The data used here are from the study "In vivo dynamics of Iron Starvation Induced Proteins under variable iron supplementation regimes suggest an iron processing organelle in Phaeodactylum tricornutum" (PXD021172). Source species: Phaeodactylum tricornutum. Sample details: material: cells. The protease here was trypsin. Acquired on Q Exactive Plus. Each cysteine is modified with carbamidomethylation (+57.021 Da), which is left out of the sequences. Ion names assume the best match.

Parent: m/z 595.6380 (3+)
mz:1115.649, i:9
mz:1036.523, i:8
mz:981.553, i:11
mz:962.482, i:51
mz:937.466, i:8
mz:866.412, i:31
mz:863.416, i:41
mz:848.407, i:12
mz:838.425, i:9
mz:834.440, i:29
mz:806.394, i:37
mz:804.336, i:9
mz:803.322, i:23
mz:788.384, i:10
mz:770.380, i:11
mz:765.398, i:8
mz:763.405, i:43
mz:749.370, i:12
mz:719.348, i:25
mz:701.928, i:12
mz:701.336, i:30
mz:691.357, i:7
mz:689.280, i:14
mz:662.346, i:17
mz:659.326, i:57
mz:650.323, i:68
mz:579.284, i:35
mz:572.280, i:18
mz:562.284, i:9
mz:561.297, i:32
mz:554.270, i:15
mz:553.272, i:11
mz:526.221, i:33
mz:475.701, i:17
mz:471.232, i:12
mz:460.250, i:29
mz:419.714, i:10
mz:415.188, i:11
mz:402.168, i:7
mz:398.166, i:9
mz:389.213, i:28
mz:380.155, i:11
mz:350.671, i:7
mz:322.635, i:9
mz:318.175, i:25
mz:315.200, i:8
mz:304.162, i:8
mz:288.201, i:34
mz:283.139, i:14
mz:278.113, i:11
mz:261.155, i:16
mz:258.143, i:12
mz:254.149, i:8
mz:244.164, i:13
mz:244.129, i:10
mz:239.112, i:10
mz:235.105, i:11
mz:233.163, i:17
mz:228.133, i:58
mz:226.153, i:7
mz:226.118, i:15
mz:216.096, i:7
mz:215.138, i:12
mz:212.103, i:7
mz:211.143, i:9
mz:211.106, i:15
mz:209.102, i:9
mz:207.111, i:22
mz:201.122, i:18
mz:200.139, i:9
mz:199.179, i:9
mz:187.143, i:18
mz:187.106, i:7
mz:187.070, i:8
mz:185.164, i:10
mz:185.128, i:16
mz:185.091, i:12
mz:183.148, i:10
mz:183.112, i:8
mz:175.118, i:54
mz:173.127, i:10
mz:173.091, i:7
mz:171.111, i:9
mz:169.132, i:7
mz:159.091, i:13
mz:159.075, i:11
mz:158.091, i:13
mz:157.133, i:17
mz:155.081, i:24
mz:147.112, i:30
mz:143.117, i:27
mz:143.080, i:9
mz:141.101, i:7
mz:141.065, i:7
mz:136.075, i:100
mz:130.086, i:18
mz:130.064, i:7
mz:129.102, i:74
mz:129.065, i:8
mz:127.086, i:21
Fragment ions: 129.10 [y1-H2O] | 130.09 [y1-NH3] | 147.11 [y1] | 207.11 [a2] | 235.11 [b2] | 244.13 [y2-NH3] | 258.14 [internal LGS] | 261.16 [y2] | 318.18 [y3] | 389.21 [y4] | 460.25 [y5] | 471.23 [b4] | 553.27 [b10-H2O++] | 554.27 [b5-H2O] | 561.30 [y6] | 562.28 [b10++] | 572.28 [b5] | 662.35 [y7] | 691.36 [a6] | 701.34 [b6-H2O] | 719.35 [b6] | 749.37 [y8] | 788.38 [y9-H2O] | 806.39 [y9] | 838.43 [a7] | 848.41 [b7-H2O] | 866.41 [b7] | 1036.52 [b9]
Possible sequences:
1. SFVHTFFLGSTTAAGNK [0.99]
Mods: none
Calculated mass: 1783.8893 Da
Precursor error: +1.6 ppm
Cleavages seen: 14 of 16
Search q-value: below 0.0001
Protein's organism: Phaeodactylum tricornutum
Measured neutral mass: 1783.892 Da
Residues whose order the peaks leave open: S1-F2, V3-H4